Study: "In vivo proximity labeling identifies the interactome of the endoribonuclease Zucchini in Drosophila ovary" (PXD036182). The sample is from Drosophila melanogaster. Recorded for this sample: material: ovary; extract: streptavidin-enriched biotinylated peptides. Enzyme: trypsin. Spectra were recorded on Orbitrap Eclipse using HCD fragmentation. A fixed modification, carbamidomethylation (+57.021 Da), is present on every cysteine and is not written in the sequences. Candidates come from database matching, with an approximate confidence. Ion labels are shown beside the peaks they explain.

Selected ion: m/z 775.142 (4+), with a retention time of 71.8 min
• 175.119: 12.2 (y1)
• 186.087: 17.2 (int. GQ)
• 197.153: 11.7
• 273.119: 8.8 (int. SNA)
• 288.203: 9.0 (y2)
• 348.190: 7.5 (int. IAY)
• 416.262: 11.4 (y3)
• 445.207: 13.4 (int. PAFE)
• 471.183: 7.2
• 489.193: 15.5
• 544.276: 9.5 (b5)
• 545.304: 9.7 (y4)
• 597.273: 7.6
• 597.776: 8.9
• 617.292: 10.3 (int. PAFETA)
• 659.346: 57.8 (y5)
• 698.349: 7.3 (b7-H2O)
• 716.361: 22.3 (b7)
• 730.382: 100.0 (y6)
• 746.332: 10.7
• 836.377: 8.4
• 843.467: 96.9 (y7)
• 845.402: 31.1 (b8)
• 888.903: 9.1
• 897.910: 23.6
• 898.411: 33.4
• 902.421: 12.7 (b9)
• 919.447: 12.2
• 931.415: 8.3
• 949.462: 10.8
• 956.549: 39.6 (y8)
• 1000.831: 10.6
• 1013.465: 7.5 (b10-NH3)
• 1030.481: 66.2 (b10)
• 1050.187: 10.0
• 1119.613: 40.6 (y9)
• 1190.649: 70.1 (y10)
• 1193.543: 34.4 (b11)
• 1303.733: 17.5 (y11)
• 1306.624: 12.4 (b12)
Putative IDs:
1) VPAFETAEGQYLSESNAIAYLLANEQLR	confident, 98%
Mods: none
Molecular formula: C138H213N35O46
Intensity explained: 79%
Bonds covered: 18 of 27
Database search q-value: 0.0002
Protein's organism: Drosophila melanogaster
Order not fixed by the main ion series: V1-E5, T6-A7, S13-A17